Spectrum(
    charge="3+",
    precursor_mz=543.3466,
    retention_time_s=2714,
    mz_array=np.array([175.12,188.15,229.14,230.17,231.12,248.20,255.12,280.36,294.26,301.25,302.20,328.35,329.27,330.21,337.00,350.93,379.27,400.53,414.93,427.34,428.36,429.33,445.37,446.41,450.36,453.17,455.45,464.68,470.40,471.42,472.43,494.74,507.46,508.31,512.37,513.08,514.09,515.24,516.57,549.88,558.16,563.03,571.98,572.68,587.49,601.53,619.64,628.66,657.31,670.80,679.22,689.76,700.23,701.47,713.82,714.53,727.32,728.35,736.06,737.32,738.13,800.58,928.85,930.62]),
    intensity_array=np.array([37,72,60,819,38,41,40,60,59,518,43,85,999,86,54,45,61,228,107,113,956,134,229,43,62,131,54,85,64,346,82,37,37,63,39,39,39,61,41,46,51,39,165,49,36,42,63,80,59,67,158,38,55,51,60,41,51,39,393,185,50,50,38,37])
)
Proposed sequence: (tmt)-K(tmt)IGAVNTITPR
Estimated probability: 99%
Modifications: a TMT 6/10/11-plex tag on the N-terminus and a TMT 6/10/11-plex tag on K1 | Molecular formula: C67[13C]8H132N18[15N]2O19 | Calculated monoisotopic mass: 1627.0187 Da | Error: -0.4 ppm | From protein: Shikimate dehydrogenase substrate binding N-terminal domain-containing protein (PCAL00307_LOCUS18055, A0A7S4A3U8) | Organism: Pelagomonas calceolata | Stretches of unproven order: K1-A4, V5-T7, I8-T9
Peak labels:
y1 175.12
y7++ 400.53
b4++ 414.93
y8-H2O++ 427.34
y9++ or b5++ 464.68
b7++ 571.98
b9++ 679.22

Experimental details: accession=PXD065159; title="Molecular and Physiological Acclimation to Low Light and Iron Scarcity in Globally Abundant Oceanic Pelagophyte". Origin (species): Pelagomonas calceolata. Sample conditions: strain: CCMP1756; material: cells; medium: Aquil synthetic seawater; mixed conditions: iron replete, deplete and resupply at high and low light, day and night, plus pooled reference; fraction: 10. Peptides were produced with trypsin as the protease. These are CID spectra acquired on LTQ Orbitrap Velos. Low-resolution MS/MS; allow 0.5 m/z on fragment masses.